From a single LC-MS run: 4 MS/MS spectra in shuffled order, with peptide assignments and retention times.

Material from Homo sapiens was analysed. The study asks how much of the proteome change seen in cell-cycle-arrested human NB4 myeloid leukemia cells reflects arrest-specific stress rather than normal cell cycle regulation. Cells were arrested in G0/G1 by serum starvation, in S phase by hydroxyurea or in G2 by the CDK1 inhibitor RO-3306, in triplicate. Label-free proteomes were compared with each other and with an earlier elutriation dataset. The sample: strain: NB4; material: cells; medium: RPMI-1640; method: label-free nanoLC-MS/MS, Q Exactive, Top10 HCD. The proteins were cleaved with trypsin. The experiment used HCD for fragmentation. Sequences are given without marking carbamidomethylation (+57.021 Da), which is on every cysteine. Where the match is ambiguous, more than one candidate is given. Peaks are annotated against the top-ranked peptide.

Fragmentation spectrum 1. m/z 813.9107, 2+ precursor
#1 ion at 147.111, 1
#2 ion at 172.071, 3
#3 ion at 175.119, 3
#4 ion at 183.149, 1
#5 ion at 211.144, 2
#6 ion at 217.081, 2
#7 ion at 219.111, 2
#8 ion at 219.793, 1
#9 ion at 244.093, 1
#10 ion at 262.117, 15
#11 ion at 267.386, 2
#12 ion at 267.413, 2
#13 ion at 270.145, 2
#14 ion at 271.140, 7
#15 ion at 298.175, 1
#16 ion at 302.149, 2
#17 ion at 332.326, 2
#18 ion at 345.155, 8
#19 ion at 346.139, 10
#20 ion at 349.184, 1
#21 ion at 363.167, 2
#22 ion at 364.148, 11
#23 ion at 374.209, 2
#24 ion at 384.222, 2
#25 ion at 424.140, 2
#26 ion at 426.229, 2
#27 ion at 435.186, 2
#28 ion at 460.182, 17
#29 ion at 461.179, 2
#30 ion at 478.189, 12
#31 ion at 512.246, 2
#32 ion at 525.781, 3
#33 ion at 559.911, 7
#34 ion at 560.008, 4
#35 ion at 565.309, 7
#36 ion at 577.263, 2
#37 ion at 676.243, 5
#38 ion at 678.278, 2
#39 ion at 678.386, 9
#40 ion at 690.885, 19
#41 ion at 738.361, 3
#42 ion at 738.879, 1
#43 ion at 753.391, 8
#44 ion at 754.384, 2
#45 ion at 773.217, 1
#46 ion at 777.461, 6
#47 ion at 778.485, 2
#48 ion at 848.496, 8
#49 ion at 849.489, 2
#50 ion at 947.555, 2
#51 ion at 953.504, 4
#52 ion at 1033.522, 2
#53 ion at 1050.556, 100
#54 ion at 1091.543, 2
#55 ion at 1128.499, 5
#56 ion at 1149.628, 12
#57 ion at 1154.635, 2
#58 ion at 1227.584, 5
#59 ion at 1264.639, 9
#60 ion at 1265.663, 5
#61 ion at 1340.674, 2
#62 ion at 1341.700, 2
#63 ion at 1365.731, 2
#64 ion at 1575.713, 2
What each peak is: 175.119 [y_1 +R] | 349.184 [y_3 +SS] | 512.246 [y_4 +Y] | 753.391 [y_6 +QI] | 953.504 [y_8 +SI] | 1050.556 [y_9 +P] | 525.781 [y_9^2+] | 1149.628 [y_10 +V] | 1264.639 [y_11 +D] | 262.117 [b_2 +(carb)-AF] | 363.167 [b_3 +T] | 478.189 [b_4 +D] | 577.263 [b_5 +V] | 1033.522 [y_9-NH3] | 345.155 [b_3-H2O] | 460.182 [b_4-H2O] | 217.081 [internal-TD] | 298.175 [internal-PSI] | 346.139 [internal-FTD-H2O] | 364.148 [internal-FTD]
ID: (carb)-AFTDVPSIQIYSSR (almost certain, 99%)
Elution time: 100.2 minutes

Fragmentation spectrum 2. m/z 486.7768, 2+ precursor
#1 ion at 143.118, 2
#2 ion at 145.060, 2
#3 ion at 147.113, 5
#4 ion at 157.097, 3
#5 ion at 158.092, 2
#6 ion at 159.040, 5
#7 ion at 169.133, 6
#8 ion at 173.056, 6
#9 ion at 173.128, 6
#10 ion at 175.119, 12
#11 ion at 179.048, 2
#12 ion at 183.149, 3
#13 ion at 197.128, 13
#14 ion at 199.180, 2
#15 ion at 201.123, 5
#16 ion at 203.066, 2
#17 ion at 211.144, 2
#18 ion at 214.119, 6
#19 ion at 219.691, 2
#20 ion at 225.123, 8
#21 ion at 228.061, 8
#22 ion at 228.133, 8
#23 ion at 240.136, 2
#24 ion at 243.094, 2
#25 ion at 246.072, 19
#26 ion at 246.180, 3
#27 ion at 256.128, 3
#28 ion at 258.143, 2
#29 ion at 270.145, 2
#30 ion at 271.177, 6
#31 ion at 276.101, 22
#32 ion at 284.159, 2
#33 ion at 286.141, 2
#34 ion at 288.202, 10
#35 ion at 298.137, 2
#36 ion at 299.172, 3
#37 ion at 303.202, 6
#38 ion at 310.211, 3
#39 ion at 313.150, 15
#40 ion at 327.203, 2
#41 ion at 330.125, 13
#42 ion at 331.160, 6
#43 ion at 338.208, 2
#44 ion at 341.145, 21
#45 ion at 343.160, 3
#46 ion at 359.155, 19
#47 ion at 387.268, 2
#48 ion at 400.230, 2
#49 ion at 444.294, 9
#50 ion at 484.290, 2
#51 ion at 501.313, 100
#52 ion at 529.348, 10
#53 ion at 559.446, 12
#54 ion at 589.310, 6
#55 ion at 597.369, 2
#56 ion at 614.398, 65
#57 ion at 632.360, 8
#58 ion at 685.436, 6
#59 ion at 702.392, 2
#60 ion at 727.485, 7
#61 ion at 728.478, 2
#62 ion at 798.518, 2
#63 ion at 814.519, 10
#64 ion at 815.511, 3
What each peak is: 175.119 [y_1 +R] | 288.202 [y_2 +L] | 387.268 [y_3 +V] | 444.294 [y_4 +G] | 501.313 [y_5 +G] | 614.398 [y_6 +L] | 727.485 [y_7 +L] | 814.519 [y_8 +S] | 159.040 [b_1 +(carb)-D] | 246.072 [b_2 +S] | 359.155 [b_3 +L] | 158.092 [y_1-NH3] | 271.177 [y_2-NH3] | 484.290 [y_5-NH3] | 597.369 [y_6-NH3] | 228.061 [b_2-H2O] | 341.145 [b_3-H2O] | 331.160 [a_3] | 157.097 [internal-GV] | 173.128 [internal-SL-CO] | 201.123 [internal-SL] | 214.119 [internal-GGV] | 228.133 [internal-LGG] | 327.203 [internal-LGGV]
ID: (carb)-DSLLGGVLR (almost certain, 99%)
Elution time: 95.1 minutes

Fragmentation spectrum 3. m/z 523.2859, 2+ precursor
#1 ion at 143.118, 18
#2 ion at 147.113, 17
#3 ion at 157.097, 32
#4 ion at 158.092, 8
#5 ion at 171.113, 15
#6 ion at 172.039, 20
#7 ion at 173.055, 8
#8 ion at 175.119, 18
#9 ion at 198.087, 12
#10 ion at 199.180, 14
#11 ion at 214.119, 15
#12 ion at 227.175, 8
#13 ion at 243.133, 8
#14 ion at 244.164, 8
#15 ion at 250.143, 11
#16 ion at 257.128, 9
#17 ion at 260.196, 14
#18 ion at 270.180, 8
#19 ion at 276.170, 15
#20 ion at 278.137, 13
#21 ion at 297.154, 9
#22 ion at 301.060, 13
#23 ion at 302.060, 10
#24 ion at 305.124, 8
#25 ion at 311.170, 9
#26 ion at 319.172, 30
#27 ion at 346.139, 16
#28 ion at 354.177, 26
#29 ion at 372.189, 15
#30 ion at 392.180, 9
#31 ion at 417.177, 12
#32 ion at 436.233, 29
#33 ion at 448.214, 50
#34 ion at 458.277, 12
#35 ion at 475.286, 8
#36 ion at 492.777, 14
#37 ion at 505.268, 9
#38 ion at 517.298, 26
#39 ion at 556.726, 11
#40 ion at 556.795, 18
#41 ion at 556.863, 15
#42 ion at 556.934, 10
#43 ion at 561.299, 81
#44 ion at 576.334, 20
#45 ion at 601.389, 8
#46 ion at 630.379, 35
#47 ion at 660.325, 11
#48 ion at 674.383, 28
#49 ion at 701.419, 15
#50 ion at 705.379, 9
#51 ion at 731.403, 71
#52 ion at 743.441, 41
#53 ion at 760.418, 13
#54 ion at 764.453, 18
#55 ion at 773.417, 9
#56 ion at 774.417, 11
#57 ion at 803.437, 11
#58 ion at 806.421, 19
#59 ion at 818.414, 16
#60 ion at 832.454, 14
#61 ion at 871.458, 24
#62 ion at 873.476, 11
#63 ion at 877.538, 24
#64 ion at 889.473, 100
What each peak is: 175.119 [y_1 +R] | 319.172 [y_3 +SG] | 448.214 [y_4 +E] | 561.299 [y_5 +L] | 674.383 [y_6 +L] | 731.403 [y_7 +G] | 832.454 [y_8 +T] | 889.473 [y_9 +G] | 157.097 [b_1 +(carb)-L] | 214.119 [b_2 +G] | 372.189 [b_4 +TG] | 871.458 [b_9] | 158.092 [y_1-NH3] | 436.233 [y_9-H2O^2+] | 297.154 [b_3-H2O] | 354.177 [b_4-H2O] | 143.118 [internal-GL-CO] | 171.113 [internal-GL] | 199.180 [internal-LL-CO] | 227.175 [internal-LL] | 243.133 [internal-LE]
ID: (carb)-LGTGLLESGR (almost certain, 99%)
Elution time: 85.8 minutes

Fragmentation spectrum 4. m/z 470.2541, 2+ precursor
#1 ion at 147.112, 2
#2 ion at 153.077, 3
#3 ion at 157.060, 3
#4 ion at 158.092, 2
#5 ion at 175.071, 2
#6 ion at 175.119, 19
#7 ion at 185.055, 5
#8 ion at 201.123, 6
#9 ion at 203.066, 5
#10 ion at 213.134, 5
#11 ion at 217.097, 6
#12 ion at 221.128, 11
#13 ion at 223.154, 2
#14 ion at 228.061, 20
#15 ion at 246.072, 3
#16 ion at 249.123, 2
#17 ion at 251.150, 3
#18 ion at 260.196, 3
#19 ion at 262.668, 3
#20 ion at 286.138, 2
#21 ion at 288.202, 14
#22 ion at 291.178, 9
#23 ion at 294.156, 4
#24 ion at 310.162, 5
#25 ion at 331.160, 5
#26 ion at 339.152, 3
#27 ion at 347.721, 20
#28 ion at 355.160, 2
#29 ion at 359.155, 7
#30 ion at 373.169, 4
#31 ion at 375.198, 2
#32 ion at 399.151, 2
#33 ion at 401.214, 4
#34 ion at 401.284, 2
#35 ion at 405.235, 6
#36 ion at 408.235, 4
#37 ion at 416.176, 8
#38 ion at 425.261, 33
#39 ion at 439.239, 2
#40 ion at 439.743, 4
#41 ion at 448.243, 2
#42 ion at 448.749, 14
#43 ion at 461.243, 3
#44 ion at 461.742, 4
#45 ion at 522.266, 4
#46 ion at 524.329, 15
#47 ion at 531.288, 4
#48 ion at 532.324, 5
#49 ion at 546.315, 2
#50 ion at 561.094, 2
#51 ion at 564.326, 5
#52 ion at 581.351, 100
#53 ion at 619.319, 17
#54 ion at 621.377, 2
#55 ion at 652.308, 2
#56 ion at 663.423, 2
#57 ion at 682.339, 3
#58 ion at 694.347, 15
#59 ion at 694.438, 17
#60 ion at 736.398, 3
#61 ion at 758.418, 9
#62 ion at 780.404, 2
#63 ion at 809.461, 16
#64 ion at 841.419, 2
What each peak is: 175.119 [y_1 +R] | 288.202 [y_2 +L] | 425.261 [y_3 +H] | 524.329 [y_4 +V] | 262.668 [y_4^2+] | 581.351 [y_5 +G] | 291.178 [y_5^2+] | 694.438 [y_6 +L] | 347.721 [y_6^2+] | 809.461 [y_7 +D] | 405.235 [y_7^2+] | 246.072 [b_2 +(carb)-SD] | 359.155 [b_3 +L] | 416.176 [b_4 +G] | 652.308 [b_6 +VH] | 158.092 [y_1-NH3] | 408.235 [y_3-NH3] | 564.326 [y_5-NH3] | 228.061 [b_2-H2O] | 331.160 [a_3] | 461.243 [precursor-H2O^2+] | 461.742 [precursor-NH3^2+] | 223.154 [internal-HL-CO] | 251.150 [internal-HL] | 286.138 [internal-DLG] | 294.156 [internal-GVH]
ID: (carb)-SDLGVHLR (almost certain, 99%)
Elution time: 54.4 minutes